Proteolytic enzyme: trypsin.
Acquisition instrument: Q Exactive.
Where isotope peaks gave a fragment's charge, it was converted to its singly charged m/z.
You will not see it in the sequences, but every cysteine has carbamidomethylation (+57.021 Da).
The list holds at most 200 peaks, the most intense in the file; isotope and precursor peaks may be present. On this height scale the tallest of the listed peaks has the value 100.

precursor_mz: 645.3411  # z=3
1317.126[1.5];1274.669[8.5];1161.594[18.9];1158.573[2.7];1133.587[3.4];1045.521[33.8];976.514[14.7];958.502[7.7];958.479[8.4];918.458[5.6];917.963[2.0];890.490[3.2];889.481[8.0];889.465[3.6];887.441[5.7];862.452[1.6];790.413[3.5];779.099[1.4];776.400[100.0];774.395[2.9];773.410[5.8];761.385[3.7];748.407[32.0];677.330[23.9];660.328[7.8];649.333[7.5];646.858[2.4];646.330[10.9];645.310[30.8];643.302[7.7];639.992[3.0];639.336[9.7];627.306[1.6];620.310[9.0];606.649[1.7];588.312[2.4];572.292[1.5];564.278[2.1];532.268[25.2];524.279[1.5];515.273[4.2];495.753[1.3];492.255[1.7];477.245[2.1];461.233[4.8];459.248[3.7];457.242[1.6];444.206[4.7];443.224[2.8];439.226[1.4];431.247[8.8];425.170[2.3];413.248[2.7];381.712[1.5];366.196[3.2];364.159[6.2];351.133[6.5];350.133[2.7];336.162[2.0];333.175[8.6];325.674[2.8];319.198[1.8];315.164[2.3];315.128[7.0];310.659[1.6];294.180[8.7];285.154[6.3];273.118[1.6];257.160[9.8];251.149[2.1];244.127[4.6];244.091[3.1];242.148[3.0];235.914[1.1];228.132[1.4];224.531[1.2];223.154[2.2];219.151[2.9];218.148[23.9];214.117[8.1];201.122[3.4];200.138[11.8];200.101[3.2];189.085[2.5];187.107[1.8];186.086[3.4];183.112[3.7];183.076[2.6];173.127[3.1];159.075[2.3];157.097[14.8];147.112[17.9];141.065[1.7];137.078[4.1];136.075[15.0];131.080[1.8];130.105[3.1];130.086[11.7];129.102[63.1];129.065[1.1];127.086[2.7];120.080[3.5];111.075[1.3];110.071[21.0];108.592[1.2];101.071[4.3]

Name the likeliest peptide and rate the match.
- VGGAKPEHISANLQAQDAK, 0.99

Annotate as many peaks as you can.
101.071 [immonium Q] | 110.071 [immonium H] | 111.075 [immonium H 13C] | 129.065 [GA internal] | 129.102 [a2] | 130.086 [y1-NH3] | 130.105 [a2 13C] | 131.080 [SA-CO internal] | 141.065 [SA-H2O internal] | 147.112 [y1] | 157.097 [b2] | 159.075 [SA internal] | 186.086 [AN internal] | 200.101 [QA internal] | 200.138 [y2-H2O] | 201.122 [y2-NH3] | 214.117 [b3] | 218.148 [y2] | 219.151 [y2 13C] | 223.154 [HI-CO internal] | 228.132 [NL internal] | 242.148 [LQ internal] | 244.091 [QD internal] | 251.149 [HI internal] | 257.160 [a4] | 273.118 [SAN internal] | 285.154 [b4] | 315.128 [AQD internal] | 315.164 [y3-H2O] | 333.175 [y3] | 364.159 [PEH internal] | 413.248 [b5] | 443.224 [y4-H2O] | 444.206 [y4-NH3] | 461.233 [y4] | 477.245 [PEHI internal] | 492.255 [KPEH internal] | 515.273 [b11-H2O^2] | 524.279 [b11^2] | 532.268 [y5] | 564.278 [PEHIS internal] | 572.292 [b12-H2O^2] | 639.336 [b7] | 643.302 [y6-NH3] | 660.328 [y6] | 748.407 [a8] | 761.385 [y14^2] | 773.410 [y7] | 776.400 [b8] | 889.465 [y17^2] | 889.481 [b9] | 890.490 [b9 13C] | 917.963 [y18^2] | 958.479 [y9] | 958.502 [b10-H2O] | 976.514 [b10] | 1045.521 [y10] | 1161.594 [b12] | 1274.669 [b13]

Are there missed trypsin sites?
Zero missed sites.